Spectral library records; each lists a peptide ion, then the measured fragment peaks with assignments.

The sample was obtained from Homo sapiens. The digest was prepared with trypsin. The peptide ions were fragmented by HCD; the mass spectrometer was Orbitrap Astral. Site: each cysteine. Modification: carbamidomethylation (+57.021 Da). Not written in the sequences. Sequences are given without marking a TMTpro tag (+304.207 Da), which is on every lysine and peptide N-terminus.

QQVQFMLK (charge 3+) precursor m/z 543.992
110.071 = 74
120.080 = 460 immonium F
136.075 = 62
203.117 = 36
217.138 = 84
225.655 = 40
230.170 = 50
233.179 = 59
251.119 = 56
267.175 = 71
281.171 = 154
294.691 = 74
299.678 = 36
305.214 = 164 cleaved tag
308.192 = 114
323.224 = 57
330.701 = 324
339.214 = 83
355.175 = 42
369.704 = 33
372.221 = 63
385.735 = 44
433.273 = 406 b(1)
450.306 = 131
451.319 = 856 y(1)
458.258 = 38
468.268 = 79
485.302 = 50
488.262 = 34
502.296 = 37
533.341 = 63 a(2)
533.784 = 97
548.978 = 67
557.332 = 37
560.335 = 76
561.329 = 999 b(2)
564.404 = 413 y(2)
581.576 = 110
632.690 = 56
660.397 = 325 b(3)
664.441 = 34
664.820 = 46
672.357 = 62
677.423 = 57
687.718 = 71
692.895 = 39
695.443 = 220 y(3)
698.748 = 48
707.899 = 217
723.730 = 76
726.732 = 49
737.922 = 39
745.615 = 59
747.423 = 98
760.468 = 37 a(4)
788.459 = 318 b(4)
842.512 = 124 y(4)
854.971 = 64
896.878 = 82
918.500 = 48 b(5)-NH3
934.198 = 59
935.546 = 108
1310.727 = 33
1552.260 = 51
How sure: near certain

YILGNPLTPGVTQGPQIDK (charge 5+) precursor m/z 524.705
115.086 = 83
155.081 = 186 internal PG
172.072 = 108 internal GN
172.107 = 91
183.149 = 169 internal PL-CO
211.143 = 100 internal PL
220.644 = 69
226.118 = 147 internal PQ
230.113 = 107 internal TQ
254.148 = 88 internal PGV
263.138 = 77
283.138 = 128 internal QGP
285.154 = 87 internal LGN
294.181 = 84 internal PLT-H2O
305.212 = 68 cleaved tag
312.191 = 177 internal PLT
337.186 = 83
347.729 = 107
382.208 = 66 internal LGNP
388.292 = 67
433.257 = 66
440.281 = 115 a(1)
451.319 = 570 y(1)
452.774 = 157 y(5)++
466.268 = 120 internal PLTPG
468.278 = 564 b(1)
481.783 = 98
483.253 = 92 internal PGVTQ
518.960 = 83
538.325 = 61
548.366 = 63
553.367 = 75 a(2)
565.342 = 108
566.344 = 999 y(2)
580.338 = 140
581.361 = 782 b(2)
588.850 = 97
624.318 = 67
679.431 = 283 y(3)
694.443 = 242 b(3)
697.756 = 68
722.404 = 125 y(11)++
722.555 = 64
722.908 = 147 y(11)++ isotope
726.082 = 144
750.477 = 59
751.466 = 190 b(4)
765.387 = 165
790.458 = 65 y(4)-NH3
829.591 = 66
835.466 = 79
836.482 = 84
836.616 = 68
850.482 = 73
865.505 = 473 b(5)
874.841 = 76
944.474 = 61
961.559 = 72 y(6)
977.501 = 61
1146.878 = 65
1169.856 = 63
1188.873 = 63
1353.683 = 59
1408.459 = 60
How sure: near certain

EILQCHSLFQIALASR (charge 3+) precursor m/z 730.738
110.071 = 999 immonium H
120.080 = 259 immonium F
136.075 = 172
151.147 = 78
175.119 = 157 y(1)
221.102 = 80
230.170 = 148
233.179 = 140
305.214 = 92 cleaved tag
330.716 = 96
345.709 = 99
434.255 = 214 b(1)
438.258 = 87
451.317 = 274
470.304 = 83
517.307 = 297 y(5)
529.289 = 93
543.289 = 127 b(6)++
547.340 = 401 b(2)
572.810 = 110
577.800 = 307 b(7)-H2O++
583.823 = 108
586.299 = 81
586.802 = 337 b(7)++
598.391 = 199
620.343 = 120
630.391 = 79 y(6)
634.345 = 92 b(8)-H2O++
642.473 = 115
643.347 = 125 b(8)++
660.421 = 335 b(3)
669.422 = 359
670.383 = 85
680.194 = 85
717.373 = 87
718.390 = 261
719.407 = 86
738.917 = 95
748.378 = 102
758.451 = 218 y(7)
766.411 = 82
778.389 = 79
780.909 = 118 b(10)++
784.921 = 128
787.024 = 100
788.481 = 405 b(4)
881.444 = 161
894.492 = 80
903.791 = 120
905.458 = 89
905.516 = 437 y(8)
948.507 = 118 b(5)
996.039 = 109
1015.070 = 132
1018.605 = 291 y(9)
1026.271 = 106
1028.517 = 145
1050.742 = 225
1105.631 = 532 y(10)
1242.698 = 189 y(11)
1270.635 = 176
1402.733 = 86 y(12)
1530.777 = 117 y(13)
1599.341 = 102
How sure: near certain